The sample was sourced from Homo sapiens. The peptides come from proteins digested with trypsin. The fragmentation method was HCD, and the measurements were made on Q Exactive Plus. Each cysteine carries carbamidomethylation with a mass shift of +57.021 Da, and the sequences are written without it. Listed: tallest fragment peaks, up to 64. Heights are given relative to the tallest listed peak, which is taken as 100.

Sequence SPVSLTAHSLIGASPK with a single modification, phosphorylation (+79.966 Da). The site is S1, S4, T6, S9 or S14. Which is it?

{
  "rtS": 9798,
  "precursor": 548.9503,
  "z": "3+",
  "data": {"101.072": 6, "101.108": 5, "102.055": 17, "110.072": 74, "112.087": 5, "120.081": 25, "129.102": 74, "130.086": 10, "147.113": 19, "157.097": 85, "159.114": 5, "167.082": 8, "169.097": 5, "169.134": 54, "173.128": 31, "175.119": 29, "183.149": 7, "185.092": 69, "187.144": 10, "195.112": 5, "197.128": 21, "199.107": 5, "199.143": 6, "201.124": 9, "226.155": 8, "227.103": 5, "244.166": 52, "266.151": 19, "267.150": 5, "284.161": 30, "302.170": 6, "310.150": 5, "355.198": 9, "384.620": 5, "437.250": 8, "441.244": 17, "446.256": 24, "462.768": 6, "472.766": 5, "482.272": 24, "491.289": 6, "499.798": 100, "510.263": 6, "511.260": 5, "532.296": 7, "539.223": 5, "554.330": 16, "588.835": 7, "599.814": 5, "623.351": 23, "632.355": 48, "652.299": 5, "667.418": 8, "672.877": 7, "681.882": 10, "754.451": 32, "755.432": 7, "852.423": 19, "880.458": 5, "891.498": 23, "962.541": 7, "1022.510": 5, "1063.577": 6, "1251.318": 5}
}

Take y5 at 539.223 and b9 at 880.458: this evidence fits S14 and not S9. Ion evidence (y5 at 539.223, y8 at 852.423 and b9 at 880.458) fits S14, not T6. When tested against y5 at 539.223, y8 at 852.423 and b9 at 880.458, the placement at S14 holds and the placement at S4 does not. site: S14 | peptide: SPVSLTAHSLIGAS(ph)PK.

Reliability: 99%
Identified fragments: 101.108 -> imm K, 110.072 -> imm H, 129.102 -> y1-H2O, 130.086 -> y1-NH3, 147.113 -> y1, 157.097 -> a2, 167.082 -> b2-H2O, 169.134 -> internal PV-CO, 173.128 -> internal SL-CO, 185.092 -> b2, 197.128 -> internal PV, 201.124 -> internal SL, 226.155 -> y2-H2O, 244.166 -> y2, 266.151 -> b3-H2O, 284.161 -> b3, 302.170 -> internal SLT, 310.150 -> internal TAH, 441.244 -> y5-H3PO4, 446.256 -> y9-H3PO4++, 532.296 -> y11-H3PO4++, 539.223 -> y5, 554.330 -> y6-H3PO4, 588.835 -> y12-H3PO4++, 632.355 -> y13-H3PO4++, 667.418 -> y7-H3PO4, 754.451 -> y8-H3PO4, 852.423 -> y8, 880.458 -> b9, 891.498 -> y9-H3PO4, 962.541 -> y10-H3PO4